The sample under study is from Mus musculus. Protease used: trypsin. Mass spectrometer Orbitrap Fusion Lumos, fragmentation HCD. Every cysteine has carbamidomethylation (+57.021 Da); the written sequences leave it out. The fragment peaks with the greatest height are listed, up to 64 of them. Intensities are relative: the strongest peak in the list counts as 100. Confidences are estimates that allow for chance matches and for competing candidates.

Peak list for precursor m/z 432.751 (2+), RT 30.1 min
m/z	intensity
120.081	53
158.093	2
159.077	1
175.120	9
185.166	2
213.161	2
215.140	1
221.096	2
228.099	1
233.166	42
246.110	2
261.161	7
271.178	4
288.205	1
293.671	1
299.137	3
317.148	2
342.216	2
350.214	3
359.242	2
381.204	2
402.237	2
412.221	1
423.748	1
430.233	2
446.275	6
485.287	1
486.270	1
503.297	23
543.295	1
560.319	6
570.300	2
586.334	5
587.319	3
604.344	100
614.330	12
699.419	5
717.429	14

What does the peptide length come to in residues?
Its length is 8 residues.

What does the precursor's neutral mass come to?
Take the m/z, subtract 1.00728, multiply what remains by 2, and you get 863.487 Da.

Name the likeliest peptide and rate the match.
FLTGSALR
Confidence in the match: confident, 99%

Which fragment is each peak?
120.08: immonium F, 158.09: y1-NH3, 159.08: internal TG, 175.12: y1, 215.14: internal LT, 228.10: internal TGS-H2O, 233.17: a2, 246.11: internal TGS, 261.16: b2, 271.18: y2-NH3, 288.21: y2, 293.67: y6-H2O^2+, 317.15: internal TGSA, 342.22: y3-NH3, 350.21: y7-H2O^2+, 359.24: y3, 423.75: p-H2O^2+, 446.28: y4, 485.29: y5-H2O, 486.27: y5-NH3, 503.30: y5, 586.33: y6-H2O, 587.32: y6-NH3, 604.34: y6, 699.42: y7-H2O, 717.43: y7